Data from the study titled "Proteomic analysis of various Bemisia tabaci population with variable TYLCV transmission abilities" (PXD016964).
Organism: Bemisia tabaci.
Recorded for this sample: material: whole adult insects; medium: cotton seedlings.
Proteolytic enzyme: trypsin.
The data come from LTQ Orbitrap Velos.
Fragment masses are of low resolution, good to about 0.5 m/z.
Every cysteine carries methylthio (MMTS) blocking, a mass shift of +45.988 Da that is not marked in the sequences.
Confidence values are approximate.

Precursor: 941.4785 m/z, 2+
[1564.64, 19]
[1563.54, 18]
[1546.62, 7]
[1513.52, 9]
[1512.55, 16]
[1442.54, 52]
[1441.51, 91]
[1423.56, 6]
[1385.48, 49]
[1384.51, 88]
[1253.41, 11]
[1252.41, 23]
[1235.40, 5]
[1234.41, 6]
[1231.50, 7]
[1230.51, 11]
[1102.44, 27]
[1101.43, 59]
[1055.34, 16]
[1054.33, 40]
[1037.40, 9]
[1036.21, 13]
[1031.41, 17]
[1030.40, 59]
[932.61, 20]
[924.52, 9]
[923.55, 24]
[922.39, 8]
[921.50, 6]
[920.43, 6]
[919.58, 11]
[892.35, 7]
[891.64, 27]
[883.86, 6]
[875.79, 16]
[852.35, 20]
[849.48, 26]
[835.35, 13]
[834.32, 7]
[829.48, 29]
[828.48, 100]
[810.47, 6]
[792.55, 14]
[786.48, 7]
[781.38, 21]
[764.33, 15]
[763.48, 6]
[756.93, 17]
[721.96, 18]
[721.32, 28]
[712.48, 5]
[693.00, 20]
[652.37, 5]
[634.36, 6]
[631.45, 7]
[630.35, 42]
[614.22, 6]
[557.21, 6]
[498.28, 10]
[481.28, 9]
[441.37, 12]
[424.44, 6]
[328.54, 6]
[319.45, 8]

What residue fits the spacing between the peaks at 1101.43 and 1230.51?
The distance between the peaks is 129.08, which fits the residue mass of glutamate (E), 129.04.

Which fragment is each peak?
828.48 [y8]; 1441.51 [y15]; 1384.51 [y14]; 1030.40 [y10]; 1101.43 [y11]; 1442.54 [y15 13C]; 1385.48 [y14 13C]; 630.35 [y6]; 1054.33 [b12]; 829.48 [y8 13C]; 721.32 [y15²⁺]; 1102.44 [y11 13C]; 849.48 [y18²⁺]; 1252.41 [b14]; 781.38 [b9]; 693.00 [y14²⁺]; 852.35 [b10]; 932.61 [precursor-H2O²⁺]; 1564.64 [b17 13C]; 1563.54 [b17]; 756.93 [y16²⁺]; 1031.41 [y10 13C]; 1055.34 [b12 13C]; 1512.55 [y16]; 764.33 [b9-NH3]; 792.55 [y17²⁺]; 1036.21 [b12-H2O]; 835.35 [b10-NH3]; 1230.51 [y12]; 1253.41 [b14 13C]; 498.28 [b6]; 481.28 [b6-NH3]; 1513.52 [y16 13C]; 922.39 [b11-NH3]; 1546.62 [b17-NH3]; 834.32 [b10-H2O]; 631.45 [y6 13C]; 1231.50 [y12 13C]; 763.48 [b9-H2O]; 1234.41 [b14-H2O]; 921.50 [b11-H2O]; 1423.56 [y15-H2O]; 810.47 [y8-H2O]; 634.36 [b8-H2O]; 652.37 [b8]

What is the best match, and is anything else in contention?
1. AINAAGPGEASDPTPTITAK	99%

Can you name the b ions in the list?
b6, b8, b9, b10, b12, b14 and b17.

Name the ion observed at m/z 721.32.
Ion y15²⁺ is the peak at m/z 721.32: the last 15 residues (GPGEASDPTPTITAK), charge 2+.

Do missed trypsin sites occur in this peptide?
No, none.